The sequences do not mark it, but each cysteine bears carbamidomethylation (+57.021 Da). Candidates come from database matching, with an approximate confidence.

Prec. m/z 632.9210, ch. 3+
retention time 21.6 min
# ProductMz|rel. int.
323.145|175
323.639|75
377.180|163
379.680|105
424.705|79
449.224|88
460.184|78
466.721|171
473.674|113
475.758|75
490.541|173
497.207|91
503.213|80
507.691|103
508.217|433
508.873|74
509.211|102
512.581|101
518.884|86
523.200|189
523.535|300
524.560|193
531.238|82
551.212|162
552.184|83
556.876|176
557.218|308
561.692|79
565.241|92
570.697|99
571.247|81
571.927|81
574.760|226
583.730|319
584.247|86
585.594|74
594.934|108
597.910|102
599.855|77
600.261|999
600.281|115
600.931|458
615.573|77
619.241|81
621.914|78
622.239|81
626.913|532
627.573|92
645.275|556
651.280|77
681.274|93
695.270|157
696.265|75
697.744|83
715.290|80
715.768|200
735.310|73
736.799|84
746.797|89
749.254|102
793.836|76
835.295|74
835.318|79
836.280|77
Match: DLTHS[+79.9663]DSESSLHMSDR [95%]
Elemental formula: C71H114N23O34PS
Calculated mass: 1895.7357 Da
Mass error: +2.9 ppm
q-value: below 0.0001
Protein: Stromal interaction molecule 1 (STIM1, Q13586)
Residues: 515-530
Organism: Homo sapiens
Observed mass: 1895.741 Da
Residues the ladder does not order: D1-T3, S5-D6, S14-R16
What each peak is: 323.145 -> y5++, 377.180 -> y3, 379.680 -> y6++, 466.721 -> y8++, 508.217 -> y4, 523.200 -> y13+++, 523.535 -> y13+++ M+1, 531.238 -> y9++, 574.760 -> y10++, 600.261 -> parent-H3PO4+++, 626.913 -> parent-H2O+++, 645.275 -> y5, 651.280 -> b6-H3PO4, 695.270 -> b12++, 715.768 -> y12++, 735.310 -> y13-H3PO4++, 749.254 -> b6, 836.280 -> b7

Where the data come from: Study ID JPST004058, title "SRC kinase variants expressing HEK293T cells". Source organism: Homo sapiens. Experimental condition: strain: HEK293T; material: cell lysate; extract: TiO2 phosphopeptide enrichment. enzyme=trypsin.